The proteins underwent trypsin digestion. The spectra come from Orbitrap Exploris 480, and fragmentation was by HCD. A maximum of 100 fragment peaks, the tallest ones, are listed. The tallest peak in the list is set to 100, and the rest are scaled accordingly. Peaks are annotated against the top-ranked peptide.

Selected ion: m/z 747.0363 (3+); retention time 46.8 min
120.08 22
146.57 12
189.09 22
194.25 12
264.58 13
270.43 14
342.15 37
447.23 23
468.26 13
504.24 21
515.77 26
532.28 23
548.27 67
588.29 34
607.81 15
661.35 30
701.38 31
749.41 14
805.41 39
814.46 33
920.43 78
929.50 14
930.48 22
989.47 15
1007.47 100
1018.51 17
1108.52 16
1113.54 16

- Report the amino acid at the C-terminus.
  The residue is arginine (R).

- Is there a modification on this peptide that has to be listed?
  Yes. Modification list: deamidation on N13.

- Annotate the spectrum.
  447.23 y4 | 548.27 y5 | 661.35 y6 | 805.41 y8 | 920.43 y9 | 1007.47 y10 | 504.24 y10^2 | 1108.52 y11 | 342.15 b3 | 588.29 b5 | 701.38 b6 | 814.46 b7 | 929.50 b8 | 515.77 b9^2 | 989.47 b19^2 | 607.81 b11-H2O^2 | 189.09 internal TS | 120.08 immonium F

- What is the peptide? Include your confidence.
  1. FGHVFLLDTTTSN(deam)GSLTGQSR, probability 0.99

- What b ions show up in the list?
  b3, b5, b6, b7, b8, b9 and b19.

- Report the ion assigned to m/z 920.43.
  mz=920.43; ion=y9; description=the last 9 residues (NGSLTGQSR), charge 1+